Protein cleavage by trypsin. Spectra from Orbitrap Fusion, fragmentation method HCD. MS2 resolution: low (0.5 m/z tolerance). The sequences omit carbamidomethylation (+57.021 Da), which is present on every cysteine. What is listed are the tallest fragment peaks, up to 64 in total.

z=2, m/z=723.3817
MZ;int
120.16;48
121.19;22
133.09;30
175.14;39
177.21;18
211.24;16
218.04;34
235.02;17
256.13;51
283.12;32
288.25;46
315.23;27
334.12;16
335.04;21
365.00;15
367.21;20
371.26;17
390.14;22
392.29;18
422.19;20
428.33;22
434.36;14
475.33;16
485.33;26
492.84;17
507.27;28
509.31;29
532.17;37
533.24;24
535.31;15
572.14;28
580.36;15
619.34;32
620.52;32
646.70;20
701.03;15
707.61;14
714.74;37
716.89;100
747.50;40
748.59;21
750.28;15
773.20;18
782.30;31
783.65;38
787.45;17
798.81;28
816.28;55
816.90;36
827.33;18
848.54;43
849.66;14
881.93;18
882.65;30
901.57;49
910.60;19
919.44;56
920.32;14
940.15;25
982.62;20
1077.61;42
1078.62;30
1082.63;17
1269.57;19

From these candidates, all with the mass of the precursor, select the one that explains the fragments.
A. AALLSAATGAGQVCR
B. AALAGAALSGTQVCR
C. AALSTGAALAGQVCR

Answer: A

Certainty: very strong
Explained peaks: 175.14 = y1 | 256.13 = b3 | 335.04 = y2 | 428.33 = a5 | 434.36 = y3 | 509.31 = b6-H2O | 580.36 = b7-H2O | 619.34 = y5 | 714.74 = prec-H2O^2+ | 747.50 = y7 | 748.59 = y7 iso1 | 827.33 = b10 | 848.54 = y8 | 849.66 = y8 iso1 | 919.44 = y9 | 920.32 = y9 iso1 | 1077.61 = y11 | 1078.62 = y11 iso1